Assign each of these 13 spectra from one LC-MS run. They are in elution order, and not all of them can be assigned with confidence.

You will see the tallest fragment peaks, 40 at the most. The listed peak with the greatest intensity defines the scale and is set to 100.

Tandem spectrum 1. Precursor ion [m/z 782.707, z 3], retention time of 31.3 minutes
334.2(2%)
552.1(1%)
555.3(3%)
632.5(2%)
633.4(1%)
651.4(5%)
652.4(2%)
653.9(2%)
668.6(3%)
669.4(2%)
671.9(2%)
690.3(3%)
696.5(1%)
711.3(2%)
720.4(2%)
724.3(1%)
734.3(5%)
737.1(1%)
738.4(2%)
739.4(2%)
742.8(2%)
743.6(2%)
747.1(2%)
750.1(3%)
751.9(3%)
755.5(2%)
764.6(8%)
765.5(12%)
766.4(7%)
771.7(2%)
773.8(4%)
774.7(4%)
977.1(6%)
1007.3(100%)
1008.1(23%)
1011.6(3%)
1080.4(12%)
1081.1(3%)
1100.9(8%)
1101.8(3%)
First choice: none found

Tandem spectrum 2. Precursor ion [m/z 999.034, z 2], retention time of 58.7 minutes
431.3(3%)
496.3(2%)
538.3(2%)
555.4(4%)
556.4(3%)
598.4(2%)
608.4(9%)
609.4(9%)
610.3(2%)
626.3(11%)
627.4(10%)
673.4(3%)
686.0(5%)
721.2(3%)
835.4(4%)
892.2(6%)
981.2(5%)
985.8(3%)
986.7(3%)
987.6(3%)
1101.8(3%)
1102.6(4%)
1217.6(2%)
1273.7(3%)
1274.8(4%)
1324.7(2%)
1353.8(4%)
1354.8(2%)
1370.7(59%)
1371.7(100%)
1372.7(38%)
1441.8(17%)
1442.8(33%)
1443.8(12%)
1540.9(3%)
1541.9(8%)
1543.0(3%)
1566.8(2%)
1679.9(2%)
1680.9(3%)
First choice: TLLQVAPGDDTNVQ[Deamidated]ILGGGK
Match probability: 0.90
PTMs: deamidation on Q14 | Explained intensity: 67% | Order taken from the database: T1-L2, L3-Q4, D10-V13, Q14-I15, G17-K20
Interpreted peaks: {"1371.7": "y14", "1372.7": "y14+i", "1442.8": "y15", "1443.8": "y15+i", "626.3": "b6", "609.4": "b6-NH3", "608.4": "b6-H2O", "1541.9": "y16", "892.2": "y18²⁺", "555.4": "b5", "1102.6": "y11", "1353.8": "y14-H2O", "1274.8": "y13", "673.4": "y7", "431.3": "y5", "1543.0": "y16+i", "538.3": "b5-NH3", "1679.9": "b16", "1566.8": "b15", "1324.7": "b13", "610.3": "b6-NH3+i", "598.4": "a6", "1217.6": "y12"}

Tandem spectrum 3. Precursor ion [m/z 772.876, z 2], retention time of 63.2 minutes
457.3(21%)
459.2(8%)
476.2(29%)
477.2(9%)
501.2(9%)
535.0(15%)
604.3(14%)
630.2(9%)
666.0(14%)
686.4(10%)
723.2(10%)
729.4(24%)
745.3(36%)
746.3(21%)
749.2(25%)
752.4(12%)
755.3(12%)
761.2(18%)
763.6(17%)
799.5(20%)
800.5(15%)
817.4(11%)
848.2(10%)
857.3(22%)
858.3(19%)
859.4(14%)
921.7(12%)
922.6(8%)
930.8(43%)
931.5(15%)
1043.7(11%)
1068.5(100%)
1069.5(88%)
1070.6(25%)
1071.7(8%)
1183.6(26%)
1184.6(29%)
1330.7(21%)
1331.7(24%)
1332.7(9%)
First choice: VNFDPIIDEYYR via the M+1 peak
Match probability: 0.99
PTMs: none | Explained intensity: 41% | Order taken from the database: V1-N2, P5-I6, Y10-R12
Interpreted peaks: {"1068.5": "y8", "745.3": "y5", "476.2": "b4", "1183.6": "y9", "746.3": "y5+i", "1330.7": "y10", "799.5": "b7", "763.6": "prec-H2O²⁺", "535.0": "y8²⁺", "666.0": "y10²⁺", "686.4": "b6", "630.2": "y4", "477.2": "b4+i", "501.2": "y3", "459.2": "b4-NH3"}

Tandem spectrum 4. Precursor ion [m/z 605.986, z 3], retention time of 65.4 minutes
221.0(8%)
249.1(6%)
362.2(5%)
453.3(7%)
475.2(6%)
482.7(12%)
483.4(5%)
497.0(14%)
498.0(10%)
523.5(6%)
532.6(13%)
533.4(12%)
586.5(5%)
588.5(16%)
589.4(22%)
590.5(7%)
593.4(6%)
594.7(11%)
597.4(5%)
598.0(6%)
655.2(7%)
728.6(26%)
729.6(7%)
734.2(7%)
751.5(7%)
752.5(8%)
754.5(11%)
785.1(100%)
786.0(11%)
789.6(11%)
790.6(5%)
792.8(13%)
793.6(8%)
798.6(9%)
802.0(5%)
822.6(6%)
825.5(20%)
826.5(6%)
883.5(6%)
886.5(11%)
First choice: RVAPVVEEIADEFQGR via the M+1 peak
Match probability: 0.98
PTMs: none | Explained intensity: 19% | Order taken from the database: R1-V6, E7-I9, A10-E12, G15-R16
Interpreted peaks: {"728.6": "b13²⁺", "588.5": "y10-H2O²⁺", "532.6": "y9²⁺ or b10²⁺", "792.8": "b14²⁺", "655.2": "b12²⁺", "822.6": "y7", "597.4": "y10²⁺"}

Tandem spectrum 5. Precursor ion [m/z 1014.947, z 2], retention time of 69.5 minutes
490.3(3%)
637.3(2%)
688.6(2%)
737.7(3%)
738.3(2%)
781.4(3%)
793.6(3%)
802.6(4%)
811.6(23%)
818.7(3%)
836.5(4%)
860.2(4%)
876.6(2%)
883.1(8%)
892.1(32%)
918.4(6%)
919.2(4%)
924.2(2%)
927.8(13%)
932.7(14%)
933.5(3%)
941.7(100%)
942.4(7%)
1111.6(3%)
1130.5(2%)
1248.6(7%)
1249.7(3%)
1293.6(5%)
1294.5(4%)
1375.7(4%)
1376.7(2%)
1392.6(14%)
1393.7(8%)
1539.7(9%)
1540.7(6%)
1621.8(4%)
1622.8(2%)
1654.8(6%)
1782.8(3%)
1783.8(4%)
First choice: DYEPLYHPDYVFDQVE
Match probability: 0.99
PTMs: none | Explained intensity: 76% | Order taken from the database: D1-E3, P4-Y6, P8-D9
Interpreted peaks: {"941.7": "b15²⁺", "892.1": "b14²⁺", "811.6": "y13²⁺", "1392.6": "b11", "932.7": "b15-H2O²⁺", "1539.7": "b12", "1248.6": "y10", "1540.7": "b12+i", "1654.8": "b13", "918.4": "b7", "1293.6": "b10", "1621.8": "y13", "919.2": "b7+i", "1294.5": "b10+i", "781.4": "b6", "1782.8": "b14", "490.3": "y4", "1249.7": "y10+i", "1111.6": "y9", "1130.5": "b9", "637.3": "y5", "1622.8": "y13+i"}

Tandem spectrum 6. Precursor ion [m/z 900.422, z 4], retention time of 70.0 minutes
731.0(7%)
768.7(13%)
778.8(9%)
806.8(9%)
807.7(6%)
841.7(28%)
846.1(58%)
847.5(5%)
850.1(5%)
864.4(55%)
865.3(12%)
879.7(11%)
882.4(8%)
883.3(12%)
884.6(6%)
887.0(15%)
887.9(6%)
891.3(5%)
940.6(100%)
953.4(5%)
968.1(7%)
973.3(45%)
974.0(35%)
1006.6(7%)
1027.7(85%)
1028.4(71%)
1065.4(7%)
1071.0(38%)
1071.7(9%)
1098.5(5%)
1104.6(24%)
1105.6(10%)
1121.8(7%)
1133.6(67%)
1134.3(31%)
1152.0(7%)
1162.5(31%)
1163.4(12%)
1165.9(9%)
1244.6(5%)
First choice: LSSTEYVVEGDDLHFVNNPAM[Oxidation]QQFWDDIRR via the M+1 peak
Match probability: 0.25
Close rivals: LSSTEYVVEGDDLHFVNN[Deamidated]PAM[Oxidation]QQFWDDIRR [0.10]
Interpreted peaks, taking the likeliest candidate: {"1133.6": "y28³⁺", "864.4": "y21³⁺", "973.3": "y24³⁺", "1162.5": "y29³⁺ or b11-H2O", "1104.6": "y27³⁺", "768.7": "y18³⁺", "806.8": "y19³⁺", "1152.0": "y18²⁺", "1065.4": "b10"}

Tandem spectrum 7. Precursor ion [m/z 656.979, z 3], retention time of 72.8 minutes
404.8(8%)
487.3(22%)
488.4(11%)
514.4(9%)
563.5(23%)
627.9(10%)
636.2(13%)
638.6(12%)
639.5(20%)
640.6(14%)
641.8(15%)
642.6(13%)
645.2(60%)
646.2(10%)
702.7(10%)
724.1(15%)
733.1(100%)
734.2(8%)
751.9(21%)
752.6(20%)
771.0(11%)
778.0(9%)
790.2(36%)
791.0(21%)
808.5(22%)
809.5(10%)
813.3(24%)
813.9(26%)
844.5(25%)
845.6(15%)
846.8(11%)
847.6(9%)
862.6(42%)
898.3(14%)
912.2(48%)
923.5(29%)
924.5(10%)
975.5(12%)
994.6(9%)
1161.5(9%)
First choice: EFLDPIEMADYN[Deamidated]GNLVK
Match probability: 0.80
Close rivals: EFLDPIEMADYNGN[Deamidated]LVK [0.15]
The site of the modification is ambiguous.
Interpreted peaks, taking the likeliest candidate: {"733.1": "y13²⁺", "645.2": "y6", "912.2": "b16²⁺", "862.6": "b15²⁺", "790.2": "y14²⁺", "923.5": "y8", "844.5": "b7", "563.5": "y10²⁺", "808.5": "y7", "487.3": "b4-H2O", "845.6": "b7+i", "724.1": "y13-H2O²⁺", "975.5": "b8", "646.2": "y6+i", "627.9": "y11²⁺", "809.5": "y7+i", "924.5": "y8+i", "994.6": "y9", "1161.5": "b10", "404.8": "y7²⁺"}

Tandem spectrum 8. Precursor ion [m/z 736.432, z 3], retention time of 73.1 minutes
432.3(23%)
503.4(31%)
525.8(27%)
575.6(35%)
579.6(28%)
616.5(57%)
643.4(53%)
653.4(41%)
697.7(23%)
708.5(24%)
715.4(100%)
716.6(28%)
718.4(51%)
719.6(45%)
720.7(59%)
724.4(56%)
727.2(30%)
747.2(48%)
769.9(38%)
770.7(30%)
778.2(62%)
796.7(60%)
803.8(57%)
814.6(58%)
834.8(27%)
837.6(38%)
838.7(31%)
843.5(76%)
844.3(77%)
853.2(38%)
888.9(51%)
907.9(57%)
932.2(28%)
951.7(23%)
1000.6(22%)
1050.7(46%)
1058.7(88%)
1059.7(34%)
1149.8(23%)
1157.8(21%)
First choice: ALGAQVIALNVVN[Deamidated]EVVIASAVR
Match probability: 0.95
PTMs: deamidation on N13 | Explained intensity: 67% | Order taken from the database: A1-V6, N13-E14, A20-R22
Interpreted peaks: {"715.4": "y7", "1058.7": "y10", "844.3": "b17-H2O²⁺", "778.2": "y15²⁺", "796.7": "b16²⁺", "814.6": "y8", "616.5": "y6", "724.4": "b8", "888.9": "b18²⁺", "747.2": "b15²⁺", "1050.7": "b11", "653.4": "b7", "853.2": "b17²⁺", "837.6": "b9", "575.6": "b12²⁺", "1059.7": "y10+i", "503.4": "y5", "579.6": "y11²⁺", "716.6": "y7+i", "932.2": "b19²⁺", "525.8": "b11²⁺", "834.8": "y16²⁺", "1149.8": "b12", "951.7": "b10", "432.3": "y4", "697.7": "b14²⁺", "1157.8": "y11"}

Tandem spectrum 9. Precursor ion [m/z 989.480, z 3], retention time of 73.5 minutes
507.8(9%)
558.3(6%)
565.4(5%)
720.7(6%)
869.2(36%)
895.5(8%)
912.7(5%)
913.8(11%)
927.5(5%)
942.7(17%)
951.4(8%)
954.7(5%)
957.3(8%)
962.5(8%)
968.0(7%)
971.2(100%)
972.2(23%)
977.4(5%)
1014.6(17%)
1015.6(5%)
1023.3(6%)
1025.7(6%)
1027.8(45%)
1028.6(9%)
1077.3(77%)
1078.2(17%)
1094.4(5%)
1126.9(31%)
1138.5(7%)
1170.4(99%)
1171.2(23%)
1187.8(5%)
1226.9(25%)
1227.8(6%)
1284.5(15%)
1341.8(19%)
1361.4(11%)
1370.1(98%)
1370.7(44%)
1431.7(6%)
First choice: NIGNDISVVIGM[Oxidation]PSLFYDPEN[Deamidated]VDERR
Match probability: 0.45
Interpreted peaks: {"971.2": "y16²⁺", "1170.4": "y20²⁺", "1370.1": "y24²⁺", "1077.3": "y18²⁺", "1027.8": "y17²⁺", "869.2": "y14²⁺", "1126.9": "y19²⁺", "1226.9": "y21²⁺", "1341.8": "y23²⁺", "942.7": "y15²⁺", "1284.5": "y22²⁺", "913.8": "y24³⁺", "1361.4": "y24-H2O²⁺", "962.5": "y16-H2O²⁺", "895.5": "b9-NH3", "1025.7": "b10", "558.3": "y4-NH3", "1187.8": "b22-H2O²⁺"}

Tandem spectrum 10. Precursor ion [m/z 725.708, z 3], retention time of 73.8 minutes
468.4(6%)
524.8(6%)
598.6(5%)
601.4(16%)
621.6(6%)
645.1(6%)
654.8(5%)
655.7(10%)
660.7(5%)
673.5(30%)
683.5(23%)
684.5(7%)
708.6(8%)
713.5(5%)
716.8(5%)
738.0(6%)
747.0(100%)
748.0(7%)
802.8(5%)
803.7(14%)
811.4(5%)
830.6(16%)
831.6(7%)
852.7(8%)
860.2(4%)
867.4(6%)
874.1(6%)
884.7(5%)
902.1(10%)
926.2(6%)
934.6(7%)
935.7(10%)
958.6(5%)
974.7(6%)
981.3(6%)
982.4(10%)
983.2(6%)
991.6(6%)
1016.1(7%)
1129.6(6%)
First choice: AGVTQIIFGSPLGPDMTN[Deamidated]SIR
Match probability: 0.80
Interpreted peaks: {"747.0": "y14²⁺", "673.5": "y13²⁺", "683.5": "b7", "601.4": "y11²⁺", "830.6": "b8", "803.7": "y15²⁺", "935.7": "b19-H2O²⁺", "934.6": "y8", "831.6": "b8+i", "684.5": "b7+i", "991.6": "y9", "621.6": "b13²⁺", "645.1": "y12²⁺", "860.2": "y16²⁺"}

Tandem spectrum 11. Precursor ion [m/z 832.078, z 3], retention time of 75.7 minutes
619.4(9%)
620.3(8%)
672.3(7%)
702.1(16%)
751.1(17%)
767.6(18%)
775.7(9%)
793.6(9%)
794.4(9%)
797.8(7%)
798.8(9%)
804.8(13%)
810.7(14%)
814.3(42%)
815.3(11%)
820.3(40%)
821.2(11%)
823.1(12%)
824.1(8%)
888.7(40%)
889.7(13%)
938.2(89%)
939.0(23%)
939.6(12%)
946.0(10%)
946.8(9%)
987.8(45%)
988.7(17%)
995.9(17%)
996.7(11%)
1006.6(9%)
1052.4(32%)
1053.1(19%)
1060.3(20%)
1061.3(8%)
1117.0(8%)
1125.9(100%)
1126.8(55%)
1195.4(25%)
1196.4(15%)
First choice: NEM[Oxidation]EVVEIMASYGIHNVVAMLK via the M+1 peak
Match probability: 0.85
PTMs: oxidation on M3 | Explained intensity: 39% | Order taken from the database: N1-E2, M3-E4, E7-I8, M9-K22
Interpreted peaks: {"1125.9": "y20²⁺", "938.2": "y17²⁺", "987.8": "y18²⁺", "888.7": "y16²⁺", "1052.4": "y19²⁺ or b19²⁺", "767.6": "y14²⁺", "1006.6": "y9-H2O"}

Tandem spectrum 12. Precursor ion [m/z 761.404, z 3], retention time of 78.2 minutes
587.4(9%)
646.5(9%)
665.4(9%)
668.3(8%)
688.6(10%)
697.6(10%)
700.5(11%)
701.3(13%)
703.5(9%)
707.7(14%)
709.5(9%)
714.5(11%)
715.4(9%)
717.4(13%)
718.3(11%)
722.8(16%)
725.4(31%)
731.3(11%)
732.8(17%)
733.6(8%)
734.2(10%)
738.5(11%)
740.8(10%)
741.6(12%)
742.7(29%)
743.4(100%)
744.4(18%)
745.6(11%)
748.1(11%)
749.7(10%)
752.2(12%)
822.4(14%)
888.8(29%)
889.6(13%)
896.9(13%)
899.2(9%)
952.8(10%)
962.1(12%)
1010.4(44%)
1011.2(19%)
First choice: LQMAMAIEGTVAIGSVAYSLQK via the M+1 peak
Match probability: 0.30
Interpreted peaks: {"697.6": "y14²⁺", "709.5": "y6", "665.4": "b13²⁺"}

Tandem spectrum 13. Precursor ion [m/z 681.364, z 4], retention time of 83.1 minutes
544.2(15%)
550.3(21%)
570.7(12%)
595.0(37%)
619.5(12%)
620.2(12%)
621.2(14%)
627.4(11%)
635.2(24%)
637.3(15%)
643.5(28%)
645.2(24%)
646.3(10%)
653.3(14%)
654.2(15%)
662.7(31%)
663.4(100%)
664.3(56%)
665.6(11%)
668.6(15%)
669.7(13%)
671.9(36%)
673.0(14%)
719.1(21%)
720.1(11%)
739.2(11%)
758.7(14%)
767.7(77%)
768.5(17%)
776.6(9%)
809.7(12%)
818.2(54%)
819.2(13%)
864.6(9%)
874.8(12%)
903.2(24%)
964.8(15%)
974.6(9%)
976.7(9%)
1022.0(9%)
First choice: VNAASEFVVGLTGAASATVEALIQQFK via the M+1 peak
Match probability: 0.50
Close rivals: VN[Deamidated]AASEFVVGLTGAASATVEALIQQFK [0.15]
Interpreted peaks, taking the likeliest candidate: {"663.4": "y5", "767.7": "y15²⁺", "664.3": "y5+i", "818.2": "y16²⁺ or b8", "903.2": "y18²⁺", "719.1": "b7", "550.3": "y4", "720.1": "b7+i", "739.2": "y14²⁺", "974.6": "b10", "776.6": "y6"}

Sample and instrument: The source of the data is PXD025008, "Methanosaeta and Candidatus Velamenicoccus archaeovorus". Recorded for this sample: run type: fraction series; organism: Methanosaeta and Candidatus Velamenicoccus archaeovorus (enrichment culture); material: cells; medium: methanogenic medium with limonene as carbon source; fraction: gel slice 10. Digestion: trypsin. Spectra were recorded on LTQ Orbitrap Velos using CID fragmentation. Fragment masses are of low resolution, good to about 0.5 m/z.